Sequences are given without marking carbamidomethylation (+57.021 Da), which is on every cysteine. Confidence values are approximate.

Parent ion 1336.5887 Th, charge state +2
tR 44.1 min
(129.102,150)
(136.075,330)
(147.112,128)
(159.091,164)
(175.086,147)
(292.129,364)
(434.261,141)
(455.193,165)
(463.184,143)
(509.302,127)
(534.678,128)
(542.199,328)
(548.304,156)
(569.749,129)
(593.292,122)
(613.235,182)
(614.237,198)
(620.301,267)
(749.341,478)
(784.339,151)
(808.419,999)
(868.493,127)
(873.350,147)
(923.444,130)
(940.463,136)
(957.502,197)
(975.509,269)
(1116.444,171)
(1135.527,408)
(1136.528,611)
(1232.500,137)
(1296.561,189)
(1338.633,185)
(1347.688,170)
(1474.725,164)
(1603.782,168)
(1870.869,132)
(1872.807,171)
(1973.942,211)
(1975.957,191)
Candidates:
1) YQYEDPDTGEQEEILIENTETR (confidence 90%)
Molecular formula: C113H170N28O47
Theoretical neutral mass: 2671.1773 Da
Cleavages seen: 8 of 21
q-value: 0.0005
Protein match: Peptide chain release factor 2 (prfB, A0A0S3UK89)
Position in protein: 260-281
Residues whose order the peaks leave open: Y1-Q2, E4-D5, P6-G9, Q11-I14, N18-R22
Explained peaks:
- y5, 620.301
- y6, 749.341
- y8, 975.509
- y12, 1474.725
- y13, 1603.782
- y17, 1973.942
- b2, 292.129
- b3, 455.193
- y8-18, 957.502
- Imm-Y, 136.075

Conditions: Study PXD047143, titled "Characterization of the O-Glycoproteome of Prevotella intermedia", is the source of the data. Sampled organism(s): Prevotella intermedia ATCC 25611 = DSM 20706. Sample details: strain: ATCC 25611. Cleavage enzyme: trypsin. Instrument of acquisition: Orbitrap Fusion Lumos.